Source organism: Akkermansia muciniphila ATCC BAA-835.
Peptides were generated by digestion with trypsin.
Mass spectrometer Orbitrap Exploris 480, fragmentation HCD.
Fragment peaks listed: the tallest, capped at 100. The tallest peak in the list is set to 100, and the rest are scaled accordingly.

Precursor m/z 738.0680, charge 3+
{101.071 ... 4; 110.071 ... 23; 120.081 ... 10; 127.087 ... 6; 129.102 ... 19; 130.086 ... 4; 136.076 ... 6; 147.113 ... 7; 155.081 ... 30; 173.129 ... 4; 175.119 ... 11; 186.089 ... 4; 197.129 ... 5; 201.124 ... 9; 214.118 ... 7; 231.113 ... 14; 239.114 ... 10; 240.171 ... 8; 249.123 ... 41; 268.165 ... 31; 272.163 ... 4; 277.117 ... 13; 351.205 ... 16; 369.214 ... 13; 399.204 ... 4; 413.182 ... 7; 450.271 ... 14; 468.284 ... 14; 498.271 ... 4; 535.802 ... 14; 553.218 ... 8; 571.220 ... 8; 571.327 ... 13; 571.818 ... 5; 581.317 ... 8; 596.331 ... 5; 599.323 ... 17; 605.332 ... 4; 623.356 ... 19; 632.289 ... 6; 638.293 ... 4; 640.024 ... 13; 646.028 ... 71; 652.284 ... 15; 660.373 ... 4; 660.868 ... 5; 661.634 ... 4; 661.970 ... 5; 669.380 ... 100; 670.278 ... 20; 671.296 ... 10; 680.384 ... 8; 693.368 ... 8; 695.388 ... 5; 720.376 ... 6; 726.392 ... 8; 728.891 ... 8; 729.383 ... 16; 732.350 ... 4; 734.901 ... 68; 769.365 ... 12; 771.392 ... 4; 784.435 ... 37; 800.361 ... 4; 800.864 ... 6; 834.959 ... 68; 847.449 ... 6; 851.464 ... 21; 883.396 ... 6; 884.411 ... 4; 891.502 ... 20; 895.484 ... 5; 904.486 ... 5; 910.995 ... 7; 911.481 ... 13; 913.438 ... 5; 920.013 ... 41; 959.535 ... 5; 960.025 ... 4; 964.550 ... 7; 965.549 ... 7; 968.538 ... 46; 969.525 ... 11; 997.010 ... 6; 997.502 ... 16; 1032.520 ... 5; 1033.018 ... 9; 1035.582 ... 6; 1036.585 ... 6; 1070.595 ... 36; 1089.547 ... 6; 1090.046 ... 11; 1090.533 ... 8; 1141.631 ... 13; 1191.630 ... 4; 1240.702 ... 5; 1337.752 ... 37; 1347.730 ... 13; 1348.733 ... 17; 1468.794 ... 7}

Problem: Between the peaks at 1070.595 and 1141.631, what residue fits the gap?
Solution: The spacing comes out at 71.036. That corresponds to alanine (A), residue mass 71.037.

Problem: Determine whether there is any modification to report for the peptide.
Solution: No modification to report.

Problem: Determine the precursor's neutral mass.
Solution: The m/z less the proton mass (1.00728), all multiplied by 3, is 2211.182 Da.

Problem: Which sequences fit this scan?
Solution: EFPGLTVMPVAPGKRENIEK
Match confidence: almost certain
Runners-up: none close

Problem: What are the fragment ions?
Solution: 120.081 imm. F, 127.087 int PG-CO, 129.102 y1-H2O, 130.086 y1-NH3, 147.113 y1, 155.081 int PG, 173.129 int TV-CO, 197.129 int PV, 201.124 int TV, 249.123 a2, 268.165 int PGL, 272.163 int GLT, 277.117 b2, 369.214 int PGLT, 399.204 int MPVA, 413.182 b4-H2O, 468.284 int PGLTV, 535.802 y9++, 599.323 int PGLTVM, 646.028 y18+++, 660.373 y12-H2O++, 660.868 y12-NH3++, 669.380 y12++, 734.901 y13++, 784.435 y14++, 834.959 y15++, 891.502 y16++, 920.013 y17++, 959.535 y18-H2O++, 968.538 y18++, 1070.595 y9, 1141.631 y10, 1240.702 y11, 1337.752 y12, 1468.794 y13